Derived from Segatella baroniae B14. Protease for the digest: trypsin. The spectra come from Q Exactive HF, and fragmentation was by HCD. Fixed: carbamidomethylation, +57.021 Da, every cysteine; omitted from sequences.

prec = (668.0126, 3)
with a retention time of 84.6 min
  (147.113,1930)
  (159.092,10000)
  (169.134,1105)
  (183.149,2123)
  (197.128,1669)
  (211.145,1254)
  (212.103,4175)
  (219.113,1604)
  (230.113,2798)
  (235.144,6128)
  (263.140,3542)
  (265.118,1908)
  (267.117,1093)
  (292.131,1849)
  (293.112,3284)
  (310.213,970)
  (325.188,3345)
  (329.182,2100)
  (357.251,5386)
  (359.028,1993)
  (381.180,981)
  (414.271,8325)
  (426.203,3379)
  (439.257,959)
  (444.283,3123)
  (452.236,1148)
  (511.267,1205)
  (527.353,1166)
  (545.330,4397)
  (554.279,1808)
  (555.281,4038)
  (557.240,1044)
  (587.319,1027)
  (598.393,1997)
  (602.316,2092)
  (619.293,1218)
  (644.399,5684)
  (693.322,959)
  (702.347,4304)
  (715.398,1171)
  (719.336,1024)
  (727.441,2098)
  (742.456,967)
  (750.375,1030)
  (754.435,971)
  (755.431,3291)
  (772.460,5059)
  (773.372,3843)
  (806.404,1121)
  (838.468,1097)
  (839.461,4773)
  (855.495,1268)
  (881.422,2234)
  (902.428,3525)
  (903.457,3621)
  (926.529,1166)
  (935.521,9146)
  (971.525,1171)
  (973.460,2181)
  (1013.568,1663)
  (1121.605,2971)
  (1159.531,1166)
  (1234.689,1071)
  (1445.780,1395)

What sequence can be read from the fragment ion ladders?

The neutral mass is 2001.016 Da for the 3+ precursor at m/z 668.0126.

For the y series, read from the C-terminus and start from water plus a proton (19.018):
y1 147.113: +128.095 = K
y3 357.251: +210.138 = tentatively L/I + P, order unknown
y4 444.283: +87.032 = S
y5 545.330: +101.047 = T
y6 644.399: +99.069 = V
y7 772.460: +128.061 = Q
y8 935.521: +163.061 = Y
y9 1121.605: +186.084 = W
y10 1234.689: +113.084 = L/I
y12 1445.780: +211.091 = tentatively N + P, order unknown
Going from the last y ion to the whole peptide (MH+): 556.24 = an unassigned stretch

b ions, from the N-terminus, starting at a proton (1.007):
b2 263.140: +262.133 = tentatively V + Y, order unknown
b3 426.203: +163.063 = Y
b4 557.240: +131.037 = M
b(n) 881.422: +324.182 = an unassigned stretch

Partial sequence: <gap 262.133>YM<gap 211.091>LWYQVTS<gap 210.138>K. Read L as L or I.

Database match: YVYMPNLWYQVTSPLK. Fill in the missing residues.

Gap 262.133 -> YV (262.132)
Gap 211.091 -> PN (211.096)
Gap 210.138 -> PL (210.137)
The peptide's calculated mass is 2001.007 Da.

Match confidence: 90%
Marked peaks: y1 at 147.113, immonium W at 159.092, internal-PL-CO at 183.149, internal-PL at 211.145, internal-PN at 212.103, a2 at 235.144, b2 at 263.140, internal-YQ at 292.131, internal-PNL at 325.188, y3 at 357.251, b3 at 426.203, y4 at 444.283, internal-PNLW at 511.267, y5 at 545.330, b4 at 557.240, y6 at 644.399, y7-NH3 at 755.431, y7 at 772.460, b7 at 881.422, y8 at 935.521, y9 at 1121.605, y10 at 1234.689, y12 at 1445.780
Another precursor seems to contribute: TQVLVDWFSAQEALPGLK, charge 3, m/z 668.02; its peaks: b2 at 230.113, b3 at 329.182, y4 at 414.271, y5 at 527.353, y6 at 598.393, y7 at 727.441, y8 at 855.495, y9 at 926.529, y10 at 1013.568